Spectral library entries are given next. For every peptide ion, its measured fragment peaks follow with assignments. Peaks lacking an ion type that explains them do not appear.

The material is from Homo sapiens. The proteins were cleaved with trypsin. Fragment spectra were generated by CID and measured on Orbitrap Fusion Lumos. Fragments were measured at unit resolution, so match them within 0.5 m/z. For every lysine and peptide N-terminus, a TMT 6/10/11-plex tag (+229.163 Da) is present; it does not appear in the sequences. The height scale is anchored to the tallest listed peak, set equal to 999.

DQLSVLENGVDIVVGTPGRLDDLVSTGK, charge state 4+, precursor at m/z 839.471
433.24	775	y2+
534.29	151	y3+
621.37	749	y4+
622.33	166	y4+ isotope
700.44	244	b11++
720.63	137	y5+
743.99	296	y12++
757.16	427	b12++
772.43	126	b5+
794.75	248	y13++
816.56	123	y6-NH3+
822.99	430	y14++
856.02	439	b14++
872.75	373	y15++
884.63	285	b15++
935.28	999	b16++
1090.47	264	b19++
1261.82	513	b22++
1318.58	441	b23++
1367.83	132	b24++
Estimated probability: 99%